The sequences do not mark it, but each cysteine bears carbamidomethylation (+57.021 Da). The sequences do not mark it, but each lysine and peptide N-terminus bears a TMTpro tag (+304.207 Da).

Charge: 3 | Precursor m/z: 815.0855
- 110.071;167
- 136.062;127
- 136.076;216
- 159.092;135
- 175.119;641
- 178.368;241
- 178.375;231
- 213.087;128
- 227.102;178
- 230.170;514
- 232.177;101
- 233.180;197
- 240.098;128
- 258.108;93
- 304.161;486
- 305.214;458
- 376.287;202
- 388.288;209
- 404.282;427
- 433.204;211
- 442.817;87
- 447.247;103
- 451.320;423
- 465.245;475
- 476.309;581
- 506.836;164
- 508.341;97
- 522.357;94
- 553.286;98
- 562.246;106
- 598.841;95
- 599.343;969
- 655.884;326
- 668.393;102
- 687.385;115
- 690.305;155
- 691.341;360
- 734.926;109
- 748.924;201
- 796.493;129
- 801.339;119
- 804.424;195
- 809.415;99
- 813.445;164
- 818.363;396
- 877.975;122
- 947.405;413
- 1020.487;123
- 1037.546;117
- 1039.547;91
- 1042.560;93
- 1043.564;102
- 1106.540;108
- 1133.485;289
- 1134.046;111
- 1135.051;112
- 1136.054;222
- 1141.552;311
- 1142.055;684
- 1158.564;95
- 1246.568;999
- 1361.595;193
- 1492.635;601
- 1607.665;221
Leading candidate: VKDMDLWEQQEEER (prob. 99%)
Monoisotopic mass: 2442.2346 Da | Precursor error: +0.0 ppm | Intensity explained: 55% | Species: Mus musculus | Observed mass: 2442.235 Da
Identified fragments:
175.119	y1 +R
304.161	y2 +E
433.204	y3 +E
562.246	y4 +E
690.305	y5 +Q
818.363	y6 +Q
947.405	y7 +E
1133.485	y8 +W
1246.568	y9 +L
1361.595	y10 +D
1492.635	y11 +M
1607.665	y12 +D
1020.487	y13++ +K
404.282	b1 +V
476.309	b3++ +KD
599.343	b5++ +MD
655.884	b6++ +L
748.924	b7++ +W
813.445	b8++ +E
801.339	y6-NH3
376.287	a1
809.415	p-NH3+++
240.098	int. EQ-H2O
258.108	int. EQ
159.092	imm W
305.214	tag ion

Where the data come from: Origin (species): Mus musculus. Conditions of this sample: material: pancreas tissue; extract: phosphopeptide enrichment (Fe-NTA). Enzyme used for proteolysis: trypsin. Instrument: Orbitrap Fusion Lumos, HCD.